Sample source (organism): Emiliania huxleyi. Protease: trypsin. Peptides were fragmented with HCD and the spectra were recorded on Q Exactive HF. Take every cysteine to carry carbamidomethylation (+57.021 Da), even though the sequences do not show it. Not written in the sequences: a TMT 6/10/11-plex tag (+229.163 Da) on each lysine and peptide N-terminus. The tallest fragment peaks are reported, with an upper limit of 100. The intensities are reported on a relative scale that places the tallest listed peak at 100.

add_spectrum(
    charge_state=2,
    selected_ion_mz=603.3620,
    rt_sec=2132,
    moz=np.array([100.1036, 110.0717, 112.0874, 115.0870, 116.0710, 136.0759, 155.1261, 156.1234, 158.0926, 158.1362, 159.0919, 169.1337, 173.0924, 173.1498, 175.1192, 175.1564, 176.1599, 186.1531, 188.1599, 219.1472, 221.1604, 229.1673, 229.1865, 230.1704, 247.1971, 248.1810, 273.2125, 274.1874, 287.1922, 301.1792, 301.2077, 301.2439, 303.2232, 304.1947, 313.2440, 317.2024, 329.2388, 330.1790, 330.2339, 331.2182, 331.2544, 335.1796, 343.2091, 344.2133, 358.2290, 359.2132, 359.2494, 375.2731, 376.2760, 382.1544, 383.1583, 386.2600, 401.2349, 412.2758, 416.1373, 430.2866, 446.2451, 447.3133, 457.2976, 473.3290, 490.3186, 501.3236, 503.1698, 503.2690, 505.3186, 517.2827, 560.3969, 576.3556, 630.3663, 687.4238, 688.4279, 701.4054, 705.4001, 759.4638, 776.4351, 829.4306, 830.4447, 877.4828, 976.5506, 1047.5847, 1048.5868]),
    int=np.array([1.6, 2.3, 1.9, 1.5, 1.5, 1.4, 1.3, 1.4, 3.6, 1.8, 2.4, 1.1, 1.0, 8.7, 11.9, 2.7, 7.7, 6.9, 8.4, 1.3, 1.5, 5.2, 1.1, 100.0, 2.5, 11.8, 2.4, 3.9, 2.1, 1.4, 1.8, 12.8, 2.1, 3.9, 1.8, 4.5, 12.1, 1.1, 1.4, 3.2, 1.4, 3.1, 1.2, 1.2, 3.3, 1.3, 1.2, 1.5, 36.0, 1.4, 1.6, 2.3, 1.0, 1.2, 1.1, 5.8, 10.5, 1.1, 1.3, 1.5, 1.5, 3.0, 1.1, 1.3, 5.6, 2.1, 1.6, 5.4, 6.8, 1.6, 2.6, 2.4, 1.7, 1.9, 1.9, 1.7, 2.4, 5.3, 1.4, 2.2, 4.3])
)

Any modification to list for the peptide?
No, none.

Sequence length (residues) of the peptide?
Residue count: 7.

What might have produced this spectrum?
{"VTAEAEK": 0.99}

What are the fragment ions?
y_1 376.28
y_2 505.32
y_3 576.36
y_4 705.40
y_5 776.44
y_6 877.48
b_1 329.24
b_2 430.29
b_3 501.32
b_4 630.37
b_5 701.41
b_6 830.44
y_1-NH3 359.25
b_2-H2O 412.28
a_1 301.24
a_3 473.33
cleaved tag 230.17

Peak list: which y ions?
y1, y2, y3, y4, y5 and y6.

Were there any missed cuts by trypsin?
Missed cleavages: none.

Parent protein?
Uncharacterized protein (EMIHUDRAFT_208792, R1EGQ9), residues 446 to 452 (shared; other genes: 2).